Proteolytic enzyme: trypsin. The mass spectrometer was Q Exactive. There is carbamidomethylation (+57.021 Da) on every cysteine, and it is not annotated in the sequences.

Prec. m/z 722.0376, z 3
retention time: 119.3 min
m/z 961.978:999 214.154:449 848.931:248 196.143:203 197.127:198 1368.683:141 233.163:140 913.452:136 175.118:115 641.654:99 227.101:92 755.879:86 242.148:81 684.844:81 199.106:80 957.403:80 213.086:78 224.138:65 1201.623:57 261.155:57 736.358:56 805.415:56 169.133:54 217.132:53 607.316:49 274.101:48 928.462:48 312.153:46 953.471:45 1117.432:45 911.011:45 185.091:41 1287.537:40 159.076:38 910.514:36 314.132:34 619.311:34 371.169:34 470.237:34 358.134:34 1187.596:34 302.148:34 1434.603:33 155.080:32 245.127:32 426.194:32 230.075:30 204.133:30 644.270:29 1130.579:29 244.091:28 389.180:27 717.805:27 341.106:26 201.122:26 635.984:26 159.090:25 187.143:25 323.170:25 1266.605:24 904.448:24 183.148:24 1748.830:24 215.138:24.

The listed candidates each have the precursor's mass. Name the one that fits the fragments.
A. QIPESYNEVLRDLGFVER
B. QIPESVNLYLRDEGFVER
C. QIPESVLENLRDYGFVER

Result: B, QIPESVNLYLRDEGFVER.

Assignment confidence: confident, 99%
Fragment annotation:
175.118 y1
199.106 internal-PE-CO
214.154 a2
224.138 b2-H2O
227.101 internal-PE
242.148 b2
314.132 internal-PES
426.194 y7²⁺
607.316 y5
641.654 y16³⁺
736.358 y6
755.879 y12²⁺
805.415 y13²⁺
848.931 y14²⁺
904.448 y15-H2O²⁺
913.452 y15²⁺
953.471 y16-NH3²⁺
961.978 y16²⁺
1266.605 y10-NH3